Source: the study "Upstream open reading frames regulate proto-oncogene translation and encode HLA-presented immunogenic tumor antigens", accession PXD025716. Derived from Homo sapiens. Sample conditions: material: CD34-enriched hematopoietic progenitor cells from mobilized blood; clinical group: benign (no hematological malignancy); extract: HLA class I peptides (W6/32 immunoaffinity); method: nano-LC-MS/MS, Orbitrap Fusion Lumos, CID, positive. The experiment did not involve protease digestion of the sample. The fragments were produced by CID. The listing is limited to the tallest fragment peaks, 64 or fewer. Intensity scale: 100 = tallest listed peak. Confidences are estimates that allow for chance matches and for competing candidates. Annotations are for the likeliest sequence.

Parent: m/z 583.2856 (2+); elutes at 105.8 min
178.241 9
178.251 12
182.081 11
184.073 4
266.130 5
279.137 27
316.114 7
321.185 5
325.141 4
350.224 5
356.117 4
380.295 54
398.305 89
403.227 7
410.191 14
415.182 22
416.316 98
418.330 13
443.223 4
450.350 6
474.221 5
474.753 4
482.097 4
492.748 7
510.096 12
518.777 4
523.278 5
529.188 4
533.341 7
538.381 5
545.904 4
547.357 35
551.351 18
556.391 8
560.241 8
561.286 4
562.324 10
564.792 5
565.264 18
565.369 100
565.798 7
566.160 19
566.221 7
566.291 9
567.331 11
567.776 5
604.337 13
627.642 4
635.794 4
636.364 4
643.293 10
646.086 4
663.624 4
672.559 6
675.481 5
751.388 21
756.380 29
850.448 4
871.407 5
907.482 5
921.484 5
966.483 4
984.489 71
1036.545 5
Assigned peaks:
y1: 182.081
b3: 316.114
y3: 410.191
b4: 415.182
y4: 523.278
y5: 636.364
b6: 643.293
y6: 751.388
b7: 756.380
y7: 850.448
b8: 871.407
y8: 907.482
b9-H2O: 966.483
b9: 984.489
Shortlist: {"[Acetyl]-SEGVDLIDIY": "99%"}
Formula: C52H80N10O20
Backbone bonds with an ion: 8 of 9
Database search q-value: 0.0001
From protein: Cleavage and polyadenylation specificity factor subunit 7 (CPSF7, Q8N684)
Protein positions: 2-11
Measured neutral mass: 1164.557 Da
Order not fixed by the main ion series: S1-E2